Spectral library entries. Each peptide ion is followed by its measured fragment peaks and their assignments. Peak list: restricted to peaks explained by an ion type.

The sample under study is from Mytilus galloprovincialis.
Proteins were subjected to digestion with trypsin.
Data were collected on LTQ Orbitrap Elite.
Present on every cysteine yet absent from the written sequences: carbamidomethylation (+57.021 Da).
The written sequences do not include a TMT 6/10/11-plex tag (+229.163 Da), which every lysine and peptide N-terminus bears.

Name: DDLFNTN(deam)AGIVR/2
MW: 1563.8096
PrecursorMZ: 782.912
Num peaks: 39
120.081 81 imm F
143.118 28 internal GI-CO
158.092 59 y(1)-NH3
171.113 22 internal GI
175.119 374 y(1)
216.098 30 internal NT
230.170 185 whole tag
242.150 79 internal AGI
244.093 33 internal N(deam)AG
257.161 212 y(2)-NH3
262.119 21 internal FN
274.187 56 y(2)
341.218 22 internal AGIV
345.197 134 b(1)
370.244 24 y(3)-NH3
444.292 55 y(4)
460.223 572 b(2)
498.303 50 y(5)-NH3
515.329 999 y(5)
545.312 63 a(3)
573.308 278 b(3)
613.329 73 y(6)-NH3
630.356 140 y(6)
692.381 82 a(4)
720.376 197 b(4)
731.403 26 y(7)
806.425 44 a(5)
834.419 155 b(5)
845.450 48 y(8)
907.468 22 a(6)
917.451 25 b(6)-H2O
935.469 62 b(6)
992.517 44 y(9)
1050.490 132 b(7)
1105.596 102 y(10)
1121.526 43 b(8)
1178.555 56 b(9)
1220.626 62 y(11)
1564.818 67 precursor
Posterior probability: 99%